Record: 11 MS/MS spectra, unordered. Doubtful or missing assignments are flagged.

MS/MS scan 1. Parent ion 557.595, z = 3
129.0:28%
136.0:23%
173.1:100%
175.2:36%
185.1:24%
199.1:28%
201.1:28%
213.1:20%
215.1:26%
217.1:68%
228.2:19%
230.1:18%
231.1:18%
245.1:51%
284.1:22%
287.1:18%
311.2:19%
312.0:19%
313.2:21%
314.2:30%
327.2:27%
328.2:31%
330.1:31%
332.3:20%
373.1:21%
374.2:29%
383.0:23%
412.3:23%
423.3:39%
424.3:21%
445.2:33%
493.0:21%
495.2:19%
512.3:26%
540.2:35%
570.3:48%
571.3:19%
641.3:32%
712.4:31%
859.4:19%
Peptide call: not identified

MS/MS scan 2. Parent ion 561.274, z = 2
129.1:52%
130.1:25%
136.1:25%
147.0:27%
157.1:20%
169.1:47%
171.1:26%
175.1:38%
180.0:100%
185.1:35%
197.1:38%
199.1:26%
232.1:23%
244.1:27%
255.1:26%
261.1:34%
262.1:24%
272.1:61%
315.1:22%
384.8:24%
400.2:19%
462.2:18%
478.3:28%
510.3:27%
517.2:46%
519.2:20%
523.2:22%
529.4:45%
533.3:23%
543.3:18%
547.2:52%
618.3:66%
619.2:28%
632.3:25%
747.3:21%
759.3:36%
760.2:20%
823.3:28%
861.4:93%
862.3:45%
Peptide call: LM(ox)NEAFQPR - 99%
Fragment ions: 157.1 y1-H2O, 175.1 y1, 244.1 b2-NH3, 255.1 y2-NH3, 261.1 b2, 272.1 y2, 400.2 y3, 547.2 y4, 618.3 y5, 619.2 y5 iso1, 747.3 y6, 861.4 y7, 862.3 y7 iso1

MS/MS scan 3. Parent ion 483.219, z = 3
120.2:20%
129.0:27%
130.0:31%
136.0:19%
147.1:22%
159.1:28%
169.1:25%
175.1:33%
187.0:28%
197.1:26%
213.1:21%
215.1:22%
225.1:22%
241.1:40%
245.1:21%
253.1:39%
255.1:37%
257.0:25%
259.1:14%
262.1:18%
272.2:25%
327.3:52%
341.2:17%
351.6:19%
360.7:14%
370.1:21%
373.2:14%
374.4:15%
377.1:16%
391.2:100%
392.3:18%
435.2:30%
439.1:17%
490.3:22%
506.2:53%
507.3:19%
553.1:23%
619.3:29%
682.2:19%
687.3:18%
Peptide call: DHWNEM(ox)LAYPR - 99%
Fragment ions: 136.0 Y immonium, 159.1 W immonium, 175.1 y1, 225.1 a2, 253.1 b2, 255.1 y2-NH3, 272.2 y2, 435.2 y3, 439.1 b3, 506.2 y4, 619.3 y5, 682.2 b5

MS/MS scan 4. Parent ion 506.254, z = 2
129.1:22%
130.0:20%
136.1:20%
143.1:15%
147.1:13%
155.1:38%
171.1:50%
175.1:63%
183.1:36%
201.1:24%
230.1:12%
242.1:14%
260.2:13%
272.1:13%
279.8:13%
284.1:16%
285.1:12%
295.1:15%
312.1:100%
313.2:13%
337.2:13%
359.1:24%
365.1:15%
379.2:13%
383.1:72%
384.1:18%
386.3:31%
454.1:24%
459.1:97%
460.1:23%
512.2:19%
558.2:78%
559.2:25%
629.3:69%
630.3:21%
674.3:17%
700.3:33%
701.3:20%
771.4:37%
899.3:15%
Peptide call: (-h2o)-EAEAAVFHR - 99%
Fragment ions: 155.1 a2, 175.1 y1, 183.1 b2, 279.8 y4^2, 284.1 a3, 295.1 y2-NH3 or b3-NH3, 312.1 y2, 365.1 b4-H2O, 383.1 b4, 384.1 b4 iso1, 454.1 b5, 459.1 y3, 460.1 y3 iso1, 558.2 y4, 559.2 y4 iso1, 629.3 y5, 630.3 y5 iso1, 700.3 y6

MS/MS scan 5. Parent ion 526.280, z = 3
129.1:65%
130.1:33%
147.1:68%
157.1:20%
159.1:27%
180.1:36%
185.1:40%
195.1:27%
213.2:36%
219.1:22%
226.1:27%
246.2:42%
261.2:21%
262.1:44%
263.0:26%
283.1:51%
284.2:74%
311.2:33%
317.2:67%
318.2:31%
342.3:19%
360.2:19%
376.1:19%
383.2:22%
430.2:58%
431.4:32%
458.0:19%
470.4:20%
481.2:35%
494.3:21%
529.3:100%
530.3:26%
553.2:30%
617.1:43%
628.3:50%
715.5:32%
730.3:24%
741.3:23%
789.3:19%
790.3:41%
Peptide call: EM(ox)DKDLNSVVIAVK - 99%
Fragment ions: 129.1 y1-H2O, 147.1 y1, 159.1 y3^2, 246.2 y2, 317.2 y3, 430.2 y4, 529.3 y5 or y10^2, 715.5 y7, 730.3 b6-H2O

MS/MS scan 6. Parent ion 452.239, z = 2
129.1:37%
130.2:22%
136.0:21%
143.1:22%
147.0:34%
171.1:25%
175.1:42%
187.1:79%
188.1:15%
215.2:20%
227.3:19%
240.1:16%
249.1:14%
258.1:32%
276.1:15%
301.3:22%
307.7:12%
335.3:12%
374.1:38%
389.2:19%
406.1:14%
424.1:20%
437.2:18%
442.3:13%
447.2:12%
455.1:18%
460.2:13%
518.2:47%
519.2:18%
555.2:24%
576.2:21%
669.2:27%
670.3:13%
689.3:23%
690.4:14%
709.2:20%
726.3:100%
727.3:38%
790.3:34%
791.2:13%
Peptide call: no peptide assigned

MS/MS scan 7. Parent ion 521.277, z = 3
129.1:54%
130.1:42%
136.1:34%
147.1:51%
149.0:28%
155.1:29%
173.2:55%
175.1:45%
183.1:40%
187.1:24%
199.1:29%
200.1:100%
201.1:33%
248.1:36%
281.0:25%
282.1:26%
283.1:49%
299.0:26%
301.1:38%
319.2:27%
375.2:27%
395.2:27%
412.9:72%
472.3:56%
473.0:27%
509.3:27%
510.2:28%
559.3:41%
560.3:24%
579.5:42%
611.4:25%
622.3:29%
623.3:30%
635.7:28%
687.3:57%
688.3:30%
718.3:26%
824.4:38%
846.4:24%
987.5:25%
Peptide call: NLLSM(ox)YHQALSIR - 99%
Fragment ions: 136.1 Y immonium, 175.1 y1, 200.1 a2, 375.2 y3, 412.9 y7^2, 559.3 y5, 611.4 y10^2, 687.3 y6, 688.3 y6 iso1, 824.4 y7, 987.5 y8

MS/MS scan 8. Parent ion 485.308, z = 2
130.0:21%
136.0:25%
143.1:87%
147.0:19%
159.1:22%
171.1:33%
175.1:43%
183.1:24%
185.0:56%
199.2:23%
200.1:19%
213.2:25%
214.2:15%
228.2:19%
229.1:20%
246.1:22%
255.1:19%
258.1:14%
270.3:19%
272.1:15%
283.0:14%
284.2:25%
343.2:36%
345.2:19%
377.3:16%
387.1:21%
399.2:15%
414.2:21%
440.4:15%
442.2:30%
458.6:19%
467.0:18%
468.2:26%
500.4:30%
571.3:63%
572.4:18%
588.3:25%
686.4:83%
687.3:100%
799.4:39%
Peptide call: K(ac)LLDIVAR - 70% / (ac)-KLLDIVAR - 25%
Localization is not certain.
Fragment ions under the best match: 143.1 a1, 175.1 y1, 228.2 y2-H2O, 229.1 y2-NH3, 246.1 y2, 284.2 b2, 345.2 y3, 686.4 y6, 799.4 y7

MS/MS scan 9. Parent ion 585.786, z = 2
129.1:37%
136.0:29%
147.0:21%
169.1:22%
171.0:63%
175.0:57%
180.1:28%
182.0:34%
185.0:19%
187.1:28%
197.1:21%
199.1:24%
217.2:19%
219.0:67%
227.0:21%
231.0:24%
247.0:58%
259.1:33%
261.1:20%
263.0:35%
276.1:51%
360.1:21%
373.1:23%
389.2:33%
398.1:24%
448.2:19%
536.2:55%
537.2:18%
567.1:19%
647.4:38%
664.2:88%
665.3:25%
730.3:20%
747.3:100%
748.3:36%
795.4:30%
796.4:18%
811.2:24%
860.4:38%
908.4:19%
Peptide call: DMIM(ox)QFITR - 80% / DM(ox)IMQFITR - 20%
Localization is not certain.
Fragment ions under the best match: 175.0 y1, 219.0 a2, 247.0 b2, 259.1 y2-NH3, 276.1 y2, 360.1 b3, 389.2 y3, 536.2 y4, 537.2 y4 iso1, 664.2 y5, 665.3 y5 iso1, 811.2 y6

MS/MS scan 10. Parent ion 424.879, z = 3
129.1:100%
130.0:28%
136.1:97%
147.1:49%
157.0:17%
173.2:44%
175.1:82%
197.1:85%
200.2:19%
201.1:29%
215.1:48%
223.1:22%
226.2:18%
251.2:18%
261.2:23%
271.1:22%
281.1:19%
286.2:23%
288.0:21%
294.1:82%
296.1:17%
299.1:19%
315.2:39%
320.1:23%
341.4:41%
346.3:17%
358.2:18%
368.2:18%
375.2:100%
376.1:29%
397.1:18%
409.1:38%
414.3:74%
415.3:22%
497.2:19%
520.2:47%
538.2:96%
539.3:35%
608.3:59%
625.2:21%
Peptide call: KLGDM(ox)SSYSIR - 99%
Fragment ions: 136.1 Y immonium, 157.0 y1-H2O, 175.1 y1, 271.1 a3 or y2-NH3, 281.1 b5^2 or b3-H2O, 288.0 y2, 299.1 b3, 358.2 y3-NH3, 368.2 b7^2, 375.2 y3, 376.1 y3 iso1, 397.1 b4-NH3, 414.3 b4, 415.3 b4 iso1, 538.2 y4, 539.3 y4 iso1, 625.2 y5

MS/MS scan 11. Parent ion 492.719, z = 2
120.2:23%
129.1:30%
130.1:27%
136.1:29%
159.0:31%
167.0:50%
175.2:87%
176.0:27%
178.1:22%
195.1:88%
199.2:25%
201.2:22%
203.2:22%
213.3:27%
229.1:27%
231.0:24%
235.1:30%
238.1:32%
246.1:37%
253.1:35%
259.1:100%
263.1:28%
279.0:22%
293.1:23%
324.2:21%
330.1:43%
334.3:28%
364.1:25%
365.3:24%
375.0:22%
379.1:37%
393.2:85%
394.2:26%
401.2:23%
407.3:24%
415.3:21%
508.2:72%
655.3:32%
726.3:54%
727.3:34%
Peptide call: (-nh3)-QM(ox)AFDFAR - 99%
Fragment ions: 175.2 y1, 229.1 y2-NH3, 246.1 y2, 259.1 b2, 330.1 b3, 393.2 y3, 394.2 y3 iso1, 508.2 y4, 655.3 y5, 726.3 y6, 727.3 y6 iso1

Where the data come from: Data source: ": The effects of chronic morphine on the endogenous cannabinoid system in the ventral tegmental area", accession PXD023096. The sample was obtained from Rattus norvegicus. The study asks how repeated (sustained) morphine exposure alters the endogenous cannabinoid system in the rat ventral tegmental area. Ventral tegmental area tissue from rats given morphine or saline twice daily for five days was compared by label-free proteomics: eight rats, each lane cut into seven gel slices. Instrument: Orbitrap Fusion Lumos. Low-resolution MS/MS; allow 0.5 m/z on fragment masses.